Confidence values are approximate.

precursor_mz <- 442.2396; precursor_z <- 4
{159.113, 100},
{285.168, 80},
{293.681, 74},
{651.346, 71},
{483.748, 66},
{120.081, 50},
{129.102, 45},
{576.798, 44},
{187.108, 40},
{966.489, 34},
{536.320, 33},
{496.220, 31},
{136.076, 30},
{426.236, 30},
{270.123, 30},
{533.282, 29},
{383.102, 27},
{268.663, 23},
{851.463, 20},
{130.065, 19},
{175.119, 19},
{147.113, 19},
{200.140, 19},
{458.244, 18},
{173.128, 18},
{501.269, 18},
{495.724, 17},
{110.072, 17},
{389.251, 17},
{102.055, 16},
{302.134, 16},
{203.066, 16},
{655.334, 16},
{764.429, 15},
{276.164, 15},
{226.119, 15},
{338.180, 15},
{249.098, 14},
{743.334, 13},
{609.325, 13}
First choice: KKDEISVDSLDFNKK
Posterior probability: 99%
Theoretical neutral mass: 1764.9258 Da
Explained intensity: 60%
Cleavages seen: 11 of 14
Protein match: Serine/threonine-protein phosphatase 2A 55 kDa regulatory subunit B alpha isoform (PPP2R2A, P63151)
Species: Homo sapiens
Observed mass: 1764.929 Da
Assigned peaks:
m/z 102.055: immonium E
m/z 120.081: immonium F
m/z 129.102: b2^2+
m/z 147.113: y1
m/z 159.113: int(SV-CO)
m/z 187.108: int(SV)
m/z 203.066: int(DS)
m/z 268.663: y4^2+
m/z 302.134: int(SVD)
m/z 389.251: y3
m/z 426.236: y7^2+
m/z 458.244: b8^2+
m/z 483.748: y8^2+
m/z 501.269: b4
m/z 533.282: y9^2+
m/z 536.320: y4
m/z 576.798: y10^2+
m/z 651.346: y5
m/z 764.429: y6
m/z 851.463: y7
m/z 966.489: y8

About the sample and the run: Species: Homo sapiens. Experimental condition: strain: HEK293T; medium: DMEM with 10% fetal calf serum and 2 mM glutamine; method: Q Exactive, HCD, label-free. For digestion, trypsin was used. Fragmentation | HCD.